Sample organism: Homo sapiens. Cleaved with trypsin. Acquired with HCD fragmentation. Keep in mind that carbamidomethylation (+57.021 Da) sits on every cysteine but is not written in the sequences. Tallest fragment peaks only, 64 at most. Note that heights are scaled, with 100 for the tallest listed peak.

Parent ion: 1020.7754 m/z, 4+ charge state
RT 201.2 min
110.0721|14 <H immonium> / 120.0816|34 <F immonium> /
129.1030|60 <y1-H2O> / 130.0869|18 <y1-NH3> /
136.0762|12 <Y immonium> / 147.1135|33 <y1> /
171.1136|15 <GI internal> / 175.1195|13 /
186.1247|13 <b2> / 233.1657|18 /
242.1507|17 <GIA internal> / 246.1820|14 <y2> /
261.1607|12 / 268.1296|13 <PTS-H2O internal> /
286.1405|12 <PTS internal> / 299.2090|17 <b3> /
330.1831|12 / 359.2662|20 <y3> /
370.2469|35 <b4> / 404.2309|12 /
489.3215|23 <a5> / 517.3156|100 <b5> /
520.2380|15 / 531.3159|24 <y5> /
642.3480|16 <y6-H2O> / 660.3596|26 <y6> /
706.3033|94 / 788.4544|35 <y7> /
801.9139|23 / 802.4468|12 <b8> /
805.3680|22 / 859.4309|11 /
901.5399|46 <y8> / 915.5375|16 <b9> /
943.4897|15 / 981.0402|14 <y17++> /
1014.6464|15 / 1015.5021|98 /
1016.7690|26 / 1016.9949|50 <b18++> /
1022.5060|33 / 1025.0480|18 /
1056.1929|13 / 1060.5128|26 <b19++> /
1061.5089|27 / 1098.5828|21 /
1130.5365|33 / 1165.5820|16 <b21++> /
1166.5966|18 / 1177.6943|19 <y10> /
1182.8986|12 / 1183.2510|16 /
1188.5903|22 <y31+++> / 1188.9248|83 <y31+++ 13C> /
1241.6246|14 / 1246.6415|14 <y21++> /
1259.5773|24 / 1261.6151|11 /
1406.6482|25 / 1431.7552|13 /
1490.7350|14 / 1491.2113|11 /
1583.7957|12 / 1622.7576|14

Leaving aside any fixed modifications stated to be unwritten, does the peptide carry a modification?
None.

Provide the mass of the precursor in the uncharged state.
Neutral mass: 4079.072 Da; formula: (m/z − 1.00728) × 4.

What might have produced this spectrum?
KGIAFPTSISVNNCVCHFSPLKSDQDYILKEGDLVK
Conf.: 99%

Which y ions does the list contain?
y1, y2, y3, y5, y6, y7, y8, y10, y17, y21 and y31.

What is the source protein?
Proliferation-associated protein 2G4 (PA2G4, Q9UQ80), residues 72 to 107.

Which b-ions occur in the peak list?
b2, b3, b4, b5, b8, b9, b18, b19 and b21.

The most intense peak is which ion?
The peak at m/z 517.3156 belongs to b5, i.e. the first 5 residues (KGIAF), charge 1+.